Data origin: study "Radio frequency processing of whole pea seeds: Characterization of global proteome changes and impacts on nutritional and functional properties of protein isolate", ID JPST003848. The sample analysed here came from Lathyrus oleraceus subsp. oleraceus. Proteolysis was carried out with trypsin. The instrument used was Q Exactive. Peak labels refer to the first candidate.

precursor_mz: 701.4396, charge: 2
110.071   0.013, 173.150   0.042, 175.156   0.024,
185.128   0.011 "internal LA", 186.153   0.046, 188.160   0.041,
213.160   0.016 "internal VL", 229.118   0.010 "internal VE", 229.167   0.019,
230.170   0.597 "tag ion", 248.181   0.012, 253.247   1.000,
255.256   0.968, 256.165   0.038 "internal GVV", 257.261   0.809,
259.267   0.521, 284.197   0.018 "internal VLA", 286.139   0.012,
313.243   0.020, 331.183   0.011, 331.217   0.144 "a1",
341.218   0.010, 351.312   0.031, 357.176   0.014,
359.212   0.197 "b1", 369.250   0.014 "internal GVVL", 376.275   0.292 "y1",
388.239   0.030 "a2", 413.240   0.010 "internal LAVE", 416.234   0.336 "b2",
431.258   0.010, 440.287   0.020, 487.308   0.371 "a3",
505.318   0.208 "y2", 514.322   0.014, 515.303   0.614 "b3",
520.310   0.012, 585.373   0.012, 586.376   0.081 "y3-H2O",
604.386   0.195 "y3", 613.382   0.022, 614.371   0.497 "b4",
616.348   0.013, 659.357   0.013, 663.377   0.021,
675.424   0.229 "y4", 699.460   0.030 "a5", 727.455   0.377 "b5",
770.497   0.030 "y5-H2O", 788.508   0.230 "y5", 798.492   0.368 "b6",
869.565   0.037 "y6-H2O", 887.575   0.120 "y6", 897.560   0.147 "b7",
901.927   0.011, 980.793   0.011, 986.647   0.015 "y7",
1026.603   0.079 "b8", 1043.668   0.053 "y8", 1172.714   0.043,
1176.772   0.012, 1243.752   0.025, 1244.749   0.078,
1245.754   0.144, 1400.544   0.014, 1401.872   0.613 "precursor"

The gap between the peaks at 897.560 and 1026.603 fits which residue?
Here the gap is 129.043, a match for glutamate (E) with its residue mass of 129.043.

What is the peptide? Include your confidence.
#1 (tmt)-EGVVLAVEK(tmt), 99%

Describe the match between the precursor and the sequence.
The theoretical value, m/z 701.4395, yields a relative error of +0.1 ppm.

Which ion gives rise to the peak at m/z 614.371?
That's b4 at m/z 614.371, in other words the first 4 residues (EGVV), charge 1+.

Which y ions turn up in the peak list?
y1, y2, y3, y4, y5, y6, y7 and y8.

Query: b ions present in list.
b1, b2, b3, b4, b5, b6, b7 and b8.